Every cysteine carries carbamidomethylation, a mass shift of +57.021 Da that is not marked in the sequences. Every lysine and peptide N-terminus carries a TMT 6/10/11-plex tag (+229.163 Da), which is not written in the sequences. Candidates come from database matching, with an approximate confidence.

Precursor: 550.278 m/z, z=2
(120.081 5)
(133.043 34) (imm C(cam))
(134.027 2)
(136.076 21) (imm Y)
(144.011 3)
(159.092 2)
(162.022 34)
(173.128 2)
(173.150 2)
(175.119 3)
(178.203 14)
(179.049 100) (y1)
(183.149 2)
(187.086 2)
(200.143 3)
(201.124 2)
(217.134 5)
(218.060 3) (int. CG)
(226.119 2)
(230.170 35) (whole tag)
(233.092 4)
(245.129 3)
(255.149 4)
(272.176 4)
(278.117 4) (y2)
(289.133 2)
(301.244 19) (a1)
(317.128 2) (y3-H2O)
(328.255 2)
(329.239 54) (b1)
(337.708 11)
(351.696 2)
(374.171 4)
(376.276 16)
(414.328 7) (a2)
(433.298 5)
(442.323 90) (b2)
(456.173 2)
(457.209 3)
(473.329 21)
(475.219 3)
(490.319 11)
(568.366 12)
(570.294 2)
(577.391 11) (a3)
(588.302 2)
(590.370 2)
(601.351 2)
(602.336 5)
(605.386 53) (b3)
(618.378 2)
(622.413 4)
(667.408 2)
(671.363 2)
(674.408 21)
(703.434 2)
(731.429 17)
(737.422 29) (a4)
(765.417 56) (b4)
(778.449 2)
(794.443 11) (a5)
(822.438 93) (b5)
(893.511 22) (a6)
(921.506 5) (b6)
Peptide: VLYCGVC
P(correct): 0.98
Elemental formula: C45[13C]4H79N10[15N]O13S2 | Explained intensity: 72% | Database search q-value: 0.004 | Protein match: Density-regulated protein (Denr, Q9CQJ6) | Species: Mus musculus

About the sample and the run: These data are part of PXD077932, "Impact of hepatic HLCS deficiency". Taxonomy: Mus musculus. Liver lysed in 8 M urea/TEAB, digested with LysC and trypsin, TMT 10-plex labelled, basic pH reverse-phase fractionation into 24 fractions, each run 2 h on Easy nLC 1200 with Orbitrap Fusion Lumos, HCD MS2. Conditions of this sample: run type: fraction series; material: liver; genotype: Hlcs floxed; time: 24 h fasted; tmt mix: eGFP-injected control and iCre-injected Hlcs liver knockout; fraction: 5. Protein digestion was performed with trypsin. Fragmentation was carried out by HCD, with Orbitrap Fusion Lumos as the instrument.